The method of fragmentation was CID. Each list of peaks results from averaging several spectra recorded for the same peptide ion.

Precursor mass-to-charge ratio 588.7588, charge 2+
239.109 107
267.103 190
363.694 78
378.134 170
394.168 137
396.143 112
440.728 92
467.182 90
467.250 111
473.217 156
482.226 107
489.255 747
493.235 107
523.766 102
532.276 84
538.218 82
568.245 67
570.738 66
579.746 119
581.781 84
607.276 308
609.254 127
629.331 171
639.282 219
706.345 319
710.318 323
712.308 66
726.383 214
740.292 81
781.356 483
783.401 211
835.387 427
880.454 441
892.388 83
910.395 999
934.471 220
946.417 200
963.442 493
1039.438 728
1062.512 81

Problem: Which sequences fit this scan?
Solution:
1. HEEAAAMFDR (confidence 0.99)

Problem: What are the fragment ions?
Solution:
a2	239.109
b2	267.103
b3-18	378.134
b3	396.143
b4	467.182
b5	538.218
y4	568.245
prec-18^2	579.746
b6	609.254
y5	639.282
y6	710.318
a7	712.308
b7	740.292
y7	781.356
y8-18	892.388
y8	910.395
y9	1039.438

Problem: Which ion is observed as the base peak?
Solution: m/z 910.395 is identified as y8, representing the last 8 residues (EAAAMFDR), charge 1+.